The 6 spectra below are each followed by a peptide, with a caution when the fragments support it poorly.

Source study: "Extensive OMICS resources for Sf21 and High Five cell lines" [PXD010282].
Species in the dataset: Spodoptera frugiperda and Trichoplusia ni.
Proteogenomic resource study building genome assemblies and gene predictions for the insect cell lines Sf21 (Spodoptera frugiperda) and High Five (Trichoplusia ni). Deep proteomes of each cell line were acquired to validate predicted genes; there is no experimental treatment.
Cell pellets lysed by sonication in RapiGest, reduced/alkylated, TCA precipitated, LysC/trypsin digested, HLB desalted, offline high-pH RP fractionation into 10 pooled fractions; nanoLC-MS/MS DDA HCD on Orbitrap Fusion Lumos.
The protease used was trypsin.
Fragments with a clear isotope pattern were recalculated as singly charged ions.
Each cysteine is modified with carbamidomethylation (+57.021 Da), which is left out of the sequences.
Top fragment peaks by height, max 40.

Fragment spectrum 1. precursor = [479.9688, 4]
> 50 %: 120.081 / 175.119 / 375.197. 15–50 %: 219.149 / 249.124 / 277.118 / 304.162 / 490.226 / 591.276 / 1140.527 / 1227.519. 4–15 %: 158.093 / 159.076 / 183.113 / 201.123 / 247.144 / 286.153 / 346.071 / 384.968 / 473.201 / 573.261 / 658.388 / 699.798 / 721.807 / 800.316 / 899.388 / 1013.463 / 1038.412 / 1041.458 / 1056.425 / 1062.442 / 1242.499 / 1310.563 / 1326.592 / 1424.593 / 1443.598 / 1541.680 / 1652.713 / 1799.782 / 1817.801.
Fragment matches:
imm(F) 120.08
b2-H2O 183.11
b2 201.12
y3 375.20
int. TQDQ 473.20
b12 1443.60
y15-H2O 1799.78
y15 1817.80
Possible identities:
* VTQDQLFAMM[Oxidation]DM[Oxidation]VNNK	0.35
* VTQDQLFAM[Oxidation]M[Oxidation]DMVNNK	0.25
* VTQDQLFAM[Oxidation]MDM[Oxidation]VNNK	0.25
Same sequence; the site is what is uncertain.

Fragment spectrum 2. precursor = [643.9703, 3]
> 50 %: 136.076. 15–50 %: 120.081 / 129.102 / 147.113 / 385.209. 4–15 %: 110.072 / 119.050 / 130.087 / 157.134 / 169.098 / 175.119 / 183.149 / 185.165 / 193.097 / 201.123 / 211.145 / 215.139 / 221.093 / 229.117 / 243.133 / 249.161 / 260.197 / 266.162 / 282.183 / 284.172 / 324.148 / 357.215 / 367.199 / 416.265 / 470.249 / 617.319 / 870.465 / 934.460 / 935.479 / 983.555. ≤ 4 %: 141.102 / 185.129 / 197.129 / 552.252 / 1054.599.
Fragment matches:
imm(H) 110.07
imm(F) 120.08
y1-H2O 129.10
y1-NH3 130.09
imm(Y) 136.08
y1 147.11
int. AL-CO 157.13
int. AL 185.13
a2 193.10
b2 221.09
y2-H2O 266.16
y2 284.17
int. WH 324.15
y3 470.25
y4 617.32
y7-CH4SO 870.47
y7 934.46
Possible identities:
* YGYNGEQALGM[Oxidation]LFWHK	0.90

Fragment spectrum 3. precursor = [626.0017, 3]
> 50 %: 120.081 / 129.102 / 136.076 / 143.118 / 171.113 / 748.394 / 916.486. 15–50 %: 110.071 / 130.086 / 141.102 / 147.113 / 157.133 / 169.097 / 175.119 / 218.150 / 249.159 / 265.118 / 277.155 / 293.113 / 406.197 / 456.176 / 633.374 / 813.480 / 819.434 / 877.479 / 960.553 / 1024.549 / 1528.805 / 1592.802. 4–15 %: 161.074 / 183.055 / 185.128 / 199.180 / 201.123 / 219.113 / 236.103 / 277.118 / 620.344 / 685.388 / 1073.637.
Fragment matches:
imm(F) 120.08
y1-H2O 129.10
y1-NH3 130.09
imm(Y) 136.08
a2 143.12
y1 147.11
int. AI-CO 157.13
b2 171.11
int. AI 185.13
y2-NH3 201.12
y2 218.15
int. IY-CO 249.16
int. YE-CO 265.12
int. IY 277.16
int. YE 293.11
int. IYE 406.20
int. YEY 456.18
y6 620.34
y7-CH4SO 685.39
y8-CH4SO 813.48
y8 877.48
y9-CH4SO 960.55
y9 1024.55
y10-CH4SO 1073.64
y13-CH4SO 1528.81
y13 1592.80
Possible identities:
* VAIYEYLFKEGVM[Oxidation]VAK	0.90

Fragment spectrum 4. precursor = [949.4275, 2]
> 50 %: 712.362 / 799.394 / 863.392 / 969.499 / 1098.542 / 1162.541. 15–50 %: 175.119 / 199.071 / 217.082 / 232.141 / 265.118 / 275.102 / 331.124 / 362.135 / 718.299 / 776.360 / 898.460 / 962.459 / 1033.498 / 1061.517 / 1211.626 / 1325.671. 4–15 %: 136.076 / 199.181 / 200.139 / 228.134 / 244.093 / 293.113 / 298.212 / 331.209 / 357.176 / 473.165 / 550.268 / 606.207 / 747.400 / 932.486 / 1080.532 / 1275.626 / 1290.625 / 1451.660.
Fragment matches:
imm(Y) 136.08
y1 175.12
int. SE-H2O 199.07
int. NI-CO 200.14
int. SE 217.08
int. NI 228.13
int. EN 244.09
a2 265.12
b2-H2O 275.10
b2 293.11
int. SEN 331.12
int. ENI 357.18
b3-H2O 362.14
y4 550.27
b5-NH3 606.21
y6-CH4SO 712.36
b6-H2O 718.30
y6 776.36
y7-CH4SO 799.39
y7 863.39
y8-CH4SO 898.46
y8 962.46
y9-CH4SO 969.50
y9 1033.50
y10-CH4SO 1098.54
y10 1162.54
y11-CH4SO 1211.63
y11 1275.63
y12-CH4SO 1325.67
Possible identities:
* EYSENIEAVSPEVM[Oxidation]ER	0.99

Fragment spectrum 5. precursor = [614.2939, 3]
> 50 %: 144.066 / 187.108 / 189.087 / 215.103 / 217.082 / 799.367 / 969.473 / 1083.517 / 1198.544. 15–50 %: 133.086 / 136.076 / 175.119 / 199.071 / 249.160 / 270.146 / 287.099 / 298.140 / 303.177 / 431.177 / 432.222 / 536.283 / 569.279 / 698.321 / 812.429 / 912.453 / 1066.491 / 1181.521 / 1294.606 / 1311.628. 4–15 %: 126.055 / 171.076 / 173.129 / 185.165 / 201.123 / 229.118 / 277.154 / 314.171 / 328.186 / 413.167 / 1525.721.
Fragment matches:
int. TV-CO 173.13
y1 175.12
int. VD-CO 187.11
a2 189.09
b2-H2O 199.07
int. TV 201.12
int. VD 215.10
b2 217.08
int. LD 229.12
int. DNG 287.10
b3-H2O 298.14
y2 303.18
int. VDV 314.17
int. DVL 328.19
b4-H2O 413.17
b4 431.18
y3 432.22
y4 569.28
y5 698.32
y6 799.37
y7 912.45
y8 969.47
y9-NH3 1066.49
y9 1083.52
y10-NH3 1181.52
y10 1198.54
y11-NH3 1294.61
y11 1311.63
y13 1525.72
Possible identities:
* DTVDVLDNGLTEHEQR	0.99

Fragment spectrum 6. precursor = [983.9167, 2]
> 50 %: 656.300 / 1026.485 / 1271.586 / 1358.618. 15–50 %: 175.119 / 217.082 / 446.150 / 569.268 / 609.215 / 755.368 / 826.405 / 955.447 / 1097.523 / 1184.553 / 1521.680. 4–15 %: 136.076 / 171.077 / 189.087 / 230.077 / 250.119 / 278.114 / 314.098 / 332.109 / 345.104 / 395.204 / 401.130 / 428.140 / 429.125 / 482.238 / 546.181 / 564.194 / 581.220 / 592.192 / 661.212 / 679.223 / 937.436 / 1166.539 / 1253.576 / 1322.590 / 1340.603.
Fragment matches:
imm(Y) 136.08
y1 175.12
a2 189.09
b2 217.08
int. DN 230.08
int. NY-CO 250.12
int. NY 278.11
b3-H2O 314.10
b3 332.11
int. DDN 345.10
y3 395.20
b4-H2O 428.14
b4-NH3 429.13
b4 446.15
y4 482.24
y5 569.27
a5 581.22
b5-NH3 592.19
b5 609.22
y6 656.30
b6-NH3 679.22
y7 755.37
y8 826.41
y9-H2O 937.44
y9 955.45
y10 1026.49
y11 1097.52
y12-H2O 1166.54
y12 1184.55
y13-H2O 1253.58
y13 1271.59
y14-H2O 1340.60
y14 1358.62
y15 1521.68
Possible identities:
* TDDNYSSSAAEAVSSSGYR	0.99